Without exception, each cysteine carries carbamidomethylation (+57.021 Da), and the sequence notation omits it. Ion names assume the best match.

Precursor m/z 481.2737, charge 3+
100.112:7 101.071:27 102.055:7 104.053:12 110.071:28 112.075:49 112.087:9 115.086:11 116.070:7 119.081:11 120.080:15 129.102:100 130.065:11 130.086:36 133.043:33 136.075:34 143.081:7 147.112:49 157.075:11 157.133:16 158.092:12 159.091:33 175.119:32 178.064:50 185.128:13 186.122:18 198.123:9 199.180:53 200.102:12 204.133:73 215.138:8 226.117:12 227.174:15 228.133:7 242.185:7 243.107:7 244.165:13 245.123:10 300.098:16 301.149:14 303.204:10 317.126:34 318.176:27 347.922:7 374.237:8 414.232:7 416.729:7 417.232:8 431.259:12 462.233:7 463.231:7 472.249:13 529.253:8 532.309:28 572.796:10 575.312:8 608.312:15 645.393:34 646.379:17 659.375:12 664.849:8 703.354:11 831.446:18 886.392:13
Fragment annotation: 147.112: y1, 204.133: y2, 303.204: y3, 374.237: y4, 703.354: y7, 831.446: y8, 572.796: y11++, 608.312: y12++, 664.849: y13++, 227.174: b2, 129.102: y1-H2O, 130.086: y1-NH3, 186.122: y2-H2O, 472.249: y5-NH3, 199.180: a2, 228.133: AVG internal, 101.071: Q immonium
Potential peptides:
1) ILAANQKDVDAVGK, 90%
Modified residues: none; Chemical formula: C62H108N18O21; Theoretical neutral mass: 1440.7936 Da; Precursor mass error: +3.9 ppm; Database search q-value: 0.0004

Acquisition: The sample originates from Nitrospira moscoviensis. Sample details: run type: fraction series; strain: M-1; genome: NZ_CP011801.1; material: cells; medium: NOB mineral salts medium with nitrite; setting: membrane bioreactor, steady state; extract: soluble protein fraction, high pH reversed-phase fractionated; fraction: high pH fraction 3. The protease here was trypsin. Acquired on Q Exactive.